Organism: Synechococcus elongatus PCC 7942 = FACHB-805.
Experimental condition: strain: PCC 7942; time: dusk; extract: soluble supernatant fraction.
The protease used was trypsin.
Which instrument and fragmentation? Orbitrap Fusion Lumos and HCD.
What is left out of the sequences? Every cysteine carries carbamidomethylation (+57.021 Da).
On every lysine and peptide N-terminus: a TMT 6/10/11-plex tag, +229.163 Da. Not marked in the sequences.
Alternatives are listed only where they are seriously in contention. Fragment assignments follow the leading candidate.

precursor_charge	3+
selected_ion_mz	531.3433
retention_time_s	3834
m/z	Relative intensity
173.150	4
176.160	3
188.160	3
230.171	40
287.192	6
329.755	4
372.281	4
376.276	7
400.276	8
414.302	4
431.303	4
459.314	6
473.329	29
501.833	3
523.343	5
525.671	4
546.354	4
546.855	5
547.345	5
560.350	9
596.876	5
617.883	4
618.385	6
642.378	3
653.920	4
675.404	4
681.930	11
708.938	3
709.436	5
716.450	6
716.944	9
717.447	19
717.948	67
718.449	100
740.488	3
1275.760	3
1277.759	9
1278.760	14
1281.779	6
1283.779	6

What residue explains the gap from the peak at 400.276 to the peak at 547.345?
The peaks are 147.069 apart, matching phenylalanine (F) with residue mass 147.068.

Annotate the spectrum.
{"376.276": "y1 +K", "473.329": "y2 +P", "459.314": "y4++ +SK", "523.343": "y5++ +Q", "596.876": "y6++ +F", "287.192": "b1 +G", "400.276": "b2 +L", "547.345": "b3 +F", "675.404": "b4 +Q", "560.350": "b6++ +SK", "372.281": "a2", "525.671": "p-NH3+++", "230.171": "tag ion"}

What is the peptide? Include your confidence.
GLFQSKPK (very strong, 99%)